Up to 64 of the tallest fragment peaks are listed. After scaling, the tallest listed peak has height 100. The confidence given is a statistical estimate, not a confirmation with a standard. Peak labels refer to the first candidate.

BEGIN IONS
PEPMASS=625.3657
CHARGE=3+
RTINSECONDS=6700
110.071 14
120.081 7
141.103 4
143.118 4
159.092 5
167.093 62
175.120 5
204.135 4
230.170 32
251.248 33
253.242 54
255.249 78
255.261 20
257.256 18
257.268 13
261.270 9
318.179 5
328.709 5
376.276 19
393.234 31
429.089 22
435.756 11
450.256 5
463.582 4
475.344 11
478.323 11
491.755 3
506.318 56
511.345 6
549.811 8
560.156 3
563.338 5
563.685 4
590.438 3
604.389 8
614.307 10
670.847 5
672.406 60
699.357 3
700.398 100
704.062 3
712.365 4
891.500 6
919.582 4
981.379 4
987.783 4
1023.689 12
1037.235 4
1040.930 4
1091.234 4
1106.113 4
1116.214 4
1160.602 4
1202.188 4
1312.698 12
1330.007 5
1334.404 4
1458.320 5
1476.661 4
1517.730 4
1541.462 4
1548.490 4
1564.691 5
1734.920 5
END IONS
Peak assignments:
| m/z | ion |
|---|---|
| 376.28 | y1 +K[+229.1629] |
| 475.34 | y2 +V |
| 604.39 | y3 +E |
| 891.50 | y6 +DTA |
| 393.23 | b1 +[+229.1629]-Y |
| 506.32 | b2 +I |
| 700.40 | b3 +H[+57.0215] |
| 435.76 | b5 2+ +IG |
| 549.81 | b7 2+ +ID |
| 478.32 | a2 |
| 672.41 | a3 |
| 110.07 | immonium H |
| 230.17 | whole tag |
Proposed sequence: [+229.1629]-YIH[+57.0215]IGIDTAEVK[+229.1629]
Confidence in the match: leaning, 75%
Observed mass: 1873.075 Da

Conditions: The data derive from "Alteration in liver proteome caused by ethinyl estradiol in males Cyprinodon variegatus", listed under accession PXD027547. Organism(s): Cyprinodon variegatus. The proteins underwent trypsin digestion. The mass spectrometer used for acquisition was LTQ Orbitrap Elite.